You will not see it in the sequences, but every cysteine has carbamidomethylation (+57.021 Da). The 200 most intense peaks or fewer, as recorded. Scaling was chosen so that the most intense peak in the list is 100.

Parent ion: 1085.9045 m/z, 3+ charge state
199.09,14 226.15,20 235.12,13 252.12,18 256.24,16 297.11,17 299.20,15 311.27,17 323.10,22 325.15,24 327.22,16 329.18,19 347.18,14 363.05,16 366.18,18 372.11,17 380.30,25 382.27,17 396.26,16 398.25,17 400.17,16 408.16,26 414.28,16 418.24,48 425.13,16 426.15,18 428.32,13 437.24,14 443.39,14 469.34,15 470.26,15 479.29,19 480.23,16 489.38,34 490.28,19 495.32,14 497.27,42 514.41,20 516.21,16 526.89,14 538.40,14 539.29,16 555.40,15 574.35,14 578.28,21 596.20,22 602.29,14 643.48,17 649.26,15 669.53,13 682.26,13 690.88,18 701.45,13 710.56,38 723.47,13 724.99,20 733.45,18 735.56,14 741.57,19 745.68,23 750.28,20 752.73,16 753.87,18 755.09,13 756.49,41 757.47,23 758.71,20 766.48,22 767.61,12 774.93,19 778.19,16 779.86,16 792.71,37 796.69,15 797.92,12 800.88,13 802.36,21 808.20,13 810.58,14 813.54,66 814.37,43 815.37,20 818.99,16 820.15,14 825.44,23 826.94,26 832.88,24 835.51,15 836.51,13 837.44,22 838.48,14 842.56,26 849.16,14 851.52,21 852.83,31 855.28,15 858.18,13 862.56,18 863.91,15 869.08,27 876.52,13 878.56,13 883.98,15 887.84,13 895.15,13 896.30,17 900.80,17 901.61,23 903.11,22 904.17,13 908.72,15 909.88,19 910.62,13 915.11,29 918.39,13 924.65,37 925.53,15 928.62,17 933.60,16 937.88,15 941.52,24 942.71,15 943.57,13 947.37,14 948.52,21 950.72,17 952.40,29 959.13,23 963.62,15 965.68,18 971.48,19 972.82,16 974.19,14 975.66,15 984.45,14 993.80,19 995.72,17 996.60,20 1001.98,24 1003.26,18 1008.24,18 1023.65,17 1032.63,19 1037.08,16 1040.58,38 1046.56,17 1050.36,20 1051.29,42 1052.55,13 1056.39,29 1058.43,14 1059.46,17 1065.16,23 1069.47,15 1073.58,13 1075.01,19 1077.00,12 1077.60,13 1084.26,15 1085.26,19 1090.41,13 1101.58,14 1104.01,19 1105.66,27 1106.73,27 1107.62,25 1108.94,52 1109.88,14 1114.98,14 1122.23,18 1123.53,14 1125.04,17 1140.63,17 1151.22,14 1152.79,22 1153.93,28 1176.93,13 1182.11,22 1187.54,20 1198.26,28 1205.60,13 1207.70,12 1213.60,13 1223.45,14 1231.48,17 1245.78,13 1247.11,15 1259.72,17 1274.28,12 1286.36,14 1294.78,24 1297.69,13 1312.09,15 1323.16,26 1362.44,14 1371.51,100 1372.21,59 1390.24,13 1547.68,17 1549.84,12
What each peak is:
ion	m/z
y3	347.18
y4	418.24
y5	489.38
y8	756.49
y9	813.54
y10	941.52
y11	1040.58
y19++	883.98
y29++	1371.51
b4	327.22
b5	414.28
b9	766.48
b12	1052.55
b24++	1108.94
b5-H2O	396.26
b6-H2O	497.27
b22++ or y11-NH3	1023.65
y8 iso1	757.47
b9 iso1	767.61
y9 iso1	814.37
y10 iso1	942.71
Potential peptides: {"APTGSTPGPQGTLPARETPAGTAVVQGPGLAAEAK": 0.90}
Molecular formula: C140H231N41O48
Theoretical neutral mass: 3254.6895 Da
Matched intensity: 17%
Bonds covered: 13 of 34
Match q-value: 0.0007
Source protein: Death-inducer obliterator 1 (Dido1, Q8C9B9)
Measured neutral mass: 3254.692 Da

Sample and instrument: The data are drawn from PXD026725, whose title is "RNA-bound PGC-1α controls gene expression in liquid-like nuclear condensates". The biological material was derived from Mus musculus. The digesting enzyme was trypsin. Fragment m/z values are accurate only to about 0.5.